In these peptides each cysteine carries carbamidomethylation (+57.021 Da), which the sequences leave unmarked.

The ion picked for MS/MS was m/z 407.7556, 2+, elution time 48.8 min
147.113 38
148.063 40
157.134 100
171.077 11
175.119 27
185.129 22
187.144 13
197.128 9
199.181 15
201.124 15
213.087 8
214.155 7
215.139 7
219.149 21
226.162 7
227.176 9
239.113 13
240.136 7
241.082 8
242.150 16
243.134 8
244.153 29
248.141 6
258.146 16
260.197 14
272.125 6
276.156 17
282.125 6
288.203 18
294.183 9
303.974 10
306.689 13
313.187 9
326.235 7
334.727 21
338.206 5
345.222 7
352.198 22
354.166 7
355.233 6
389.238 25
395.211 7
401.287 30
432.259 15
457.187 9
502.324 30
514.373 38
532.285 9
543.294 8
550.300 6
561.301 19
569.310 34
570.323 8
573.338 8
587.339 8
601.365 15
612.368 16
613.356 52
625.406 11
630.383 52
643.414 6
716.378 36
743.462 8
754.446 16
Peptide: ALQILEK [almost certain]
Modifications: none
Calculated mass: 813.4960 Da
Error: +0.8 ppm
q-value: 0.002
Protein match: Guanylate binding protein family member 6 (LOC513659, F1N1I1)
Species: Bos taurus
Order not shown by the fragments: none
Assignments: 147.113 [y1] | 276.156 [y2] | 389.238 [y3] | 502.324 [y4] | 630.383 [y5] | 743.462 [y6] | 185.129 [b2] | 313.187 [b3] | 258.146 [y2-H2O] | 612.368 [y5-H2O] | 613.356 [y5-NH3] | 306.689 [y5-H2O^2] | 157.134 [a2] | 355.233 [int(LQI)]
Further peaks fit a co-eluting peptide: THLPTIESAVR, charge 3, m/z 408.56; its peaks: 175.119 [y1] | 239.113 [b2] | 345.222 [y3] | 352.198 [b3] | 432.259 [y4] | 550.300 [b5] | 561.301 [y5]

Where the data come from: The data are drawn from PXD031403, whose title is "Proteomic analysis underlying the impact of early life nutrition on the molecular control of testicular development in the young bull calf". The sample analysed here came from Bos taurus. Cleavage enzyme: trypsin. Fragment spectra were generated by HCD and measured on Q Exactive.